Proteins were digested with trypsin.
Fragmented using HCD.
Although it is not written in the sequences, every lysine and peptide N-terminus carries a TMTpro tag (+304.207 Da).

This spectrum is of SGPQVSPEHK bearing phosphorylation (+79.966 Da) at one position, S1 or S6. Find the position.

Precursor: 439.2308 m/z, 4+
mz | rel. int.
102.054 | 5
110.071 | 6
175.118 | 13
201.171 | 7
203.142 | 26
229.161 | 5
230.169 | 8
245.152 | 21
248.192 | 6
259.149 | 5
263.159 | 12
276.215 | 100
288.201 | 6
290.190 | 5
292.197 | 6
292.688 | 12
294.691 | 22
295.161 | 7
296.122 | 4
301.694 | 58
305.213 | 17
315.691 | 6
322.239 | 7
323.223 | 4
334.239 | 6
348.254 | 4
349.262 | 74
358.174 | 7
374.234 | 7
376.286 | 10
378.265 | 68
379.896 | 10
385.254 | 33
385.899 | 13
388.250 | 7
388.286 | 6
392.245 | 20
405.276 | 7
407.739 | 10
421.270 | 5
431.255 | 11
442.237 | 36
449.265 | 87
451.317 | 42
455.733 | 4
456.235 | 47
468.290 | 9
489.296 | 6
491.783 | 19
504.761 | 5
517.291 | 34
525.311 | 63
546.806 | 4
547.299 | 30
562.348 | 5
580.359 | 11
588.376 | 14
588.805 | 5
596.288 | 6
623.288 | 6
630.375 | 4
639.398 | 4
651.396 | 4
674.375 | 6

The modification is located at S6, i.e. SGPQVS(ph)PEHK. Fits S6, not S1: b1 at 392.245, b2 at 449.265 and b4 at 674.375.

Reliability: near certain, 99%
Interpreted peaks:
y1: 451.317
y2: 588.376
y2^2+: 294.691
y4^2+: 407.739
b1: 392.245
b2: 449.265
b4: 674.375
y6-98^2+: 491.783
y7-17^2+: 596.288
b2-18: 431.255
a2: 421.270
imm E: 102.054
imm H: 110.071
intact tag: 305.213